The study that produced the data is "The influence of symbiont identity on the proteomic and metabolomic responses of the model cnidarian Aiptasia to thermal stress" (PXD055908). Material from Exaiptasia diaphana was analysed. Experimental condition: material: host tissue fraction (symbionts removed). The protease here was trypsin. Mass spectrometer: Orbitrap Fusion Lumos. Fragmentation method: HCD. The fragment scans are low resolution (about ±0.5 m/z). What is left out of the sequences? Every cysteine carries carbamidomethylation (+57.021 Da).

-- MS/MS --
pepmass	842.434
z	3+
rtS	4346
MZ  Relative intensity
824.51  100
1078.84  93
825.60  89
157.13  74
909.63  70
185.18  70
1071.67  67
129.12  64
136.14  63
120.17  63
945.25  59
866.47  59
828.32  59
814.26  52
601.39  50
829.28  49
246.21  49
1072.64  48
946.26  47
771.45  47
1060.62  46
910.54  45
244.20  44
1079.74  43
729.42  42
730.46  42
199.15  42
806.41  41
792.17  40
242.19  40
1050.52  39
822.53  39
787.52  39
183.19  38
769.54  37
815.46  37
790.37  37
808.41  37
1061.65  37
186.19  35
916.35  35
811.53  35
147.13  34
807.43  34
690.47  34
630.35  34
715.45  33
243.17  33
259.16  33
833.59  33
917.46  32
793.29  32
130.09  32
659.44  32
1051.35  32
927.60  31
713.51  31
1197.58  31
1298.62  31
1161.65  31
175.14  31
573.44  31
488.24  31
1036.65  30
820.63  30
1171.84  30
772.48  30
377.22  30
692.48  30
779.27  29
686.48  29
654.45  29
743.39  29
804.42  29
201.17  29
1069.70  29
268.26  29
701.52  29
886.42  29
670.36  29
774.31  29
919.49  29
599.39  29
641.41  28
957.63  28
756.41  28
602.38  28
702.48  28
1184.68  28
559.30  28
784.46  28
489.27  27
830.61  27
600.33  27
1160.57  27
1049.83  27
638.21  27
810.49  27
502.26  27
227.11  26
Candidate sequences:
  ALGQGPLAYLTAATHGLAEEAEDVK, probability 0.99
PTMs: none | Elemental formula: C111H177N29O38 | Bonds covered: 15 of 24 | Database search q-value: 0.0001 | Source protein: Coatomer subunit alpha (A0A913WTH0) | Protein positions: 754-778 | Protein's organism: Exaiptasia diaphana | Neutral mass: 2524.280 Da | Residues the ladder does not order: A1-L2, P6-L7, T11-A13, L17-E19, E20-D23
Peak identities:
147.13 → y1
246.21 → y2
690.47 → y6
502.26 → y9 2+
1060.62 → y10
1197.58 → y11
599.39 → y11 2+
1298.62 → y12
771.45 → y15 2+
828.32 → y16 2+
909.63 → y17 2+
945.25 → y18 2+
1050.52 → y20 2+
1078.84 → y21 2+
185.18 → b2
242.19 → b3
129.12 → y1-H2O
1069.70 → y21-H2O 2+
157.13 → a2
136.14 → imm. Y
1061.65 → y10 13C